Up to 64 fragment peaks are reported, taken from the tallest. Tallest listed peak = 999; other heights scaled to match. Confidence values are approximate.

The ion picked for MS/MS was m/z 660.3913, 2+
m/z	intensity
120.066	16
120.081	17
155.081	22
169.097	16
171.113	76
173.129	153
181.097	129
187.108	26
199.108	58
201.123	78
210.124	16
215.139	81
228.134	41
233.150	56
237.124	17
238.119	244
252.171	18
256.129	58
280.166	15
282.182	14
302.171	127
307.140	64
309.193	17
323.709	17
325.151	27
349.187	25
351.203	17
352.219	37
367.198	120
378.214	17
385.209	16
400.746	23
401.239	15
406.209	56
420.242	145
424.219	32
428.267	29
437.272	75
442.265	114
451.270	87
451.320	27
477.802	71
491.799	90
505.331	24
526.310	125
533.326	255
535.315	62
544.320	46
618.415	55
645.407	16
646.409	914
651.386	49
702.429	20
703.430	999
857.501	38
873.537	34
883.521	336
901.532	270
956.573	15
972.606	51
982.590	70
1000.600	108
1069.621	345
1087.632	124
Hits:
#1 (tmtpro)-DLLGPTVSLT - 0.99
Formula: C53[13C]7H103N11[15N]2O19
Mass error: +0.9 ppm
Share of listed intensity explained: 78%
From protein: Ryanodine receptor 2 (Ryr2, E9Q401)
Species: Mus musculus
Cleavage: one end was not made by the enzyme
Fragment assignments: {"y1": 120.066, "int(GP)": 155.081, "int(VS-H2O)": 169.097, "int(LG)": 171.113, "int(TV-CO)": 173.129, "int(PT-H2O)": 181.097, "int(VS)": 187.108, "int(PT)": 199.108, "int(TV)": 201.123, "y2-H2O": 215.139, "y2": 233.150, "int(GPT-H2O)": 238.119, "int(GPT)": 256.129, "y3-H2O": 302.171, "int(PTVS)": 385.209, "y4-H2O": 401.239, "b1": 420.242, "a2": 505.331, "b2": 533.326, "a3": 618.415, "b3": 646.409, "p-H2O++": 651.386, "b4": 703.430, "a6": 873.537, "b6-H2O": 883.521, "b6": 901.532, "a7": 972.606, "b7-H2O": 982.590, "b7": 1000.600, "b8-H2O": 1069.621, "b8": 1087.632}

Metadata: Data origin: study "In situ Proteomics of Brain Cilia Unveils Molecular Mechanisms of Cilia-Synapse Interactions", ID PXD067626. The analysed material came from Mus musculus. Recorded for this sample: extract: streptavidin-enriched biotinylated proteins; fraction: fraction 5. Protein cleavage by trypsin. Fragmentation was carried out by HCD.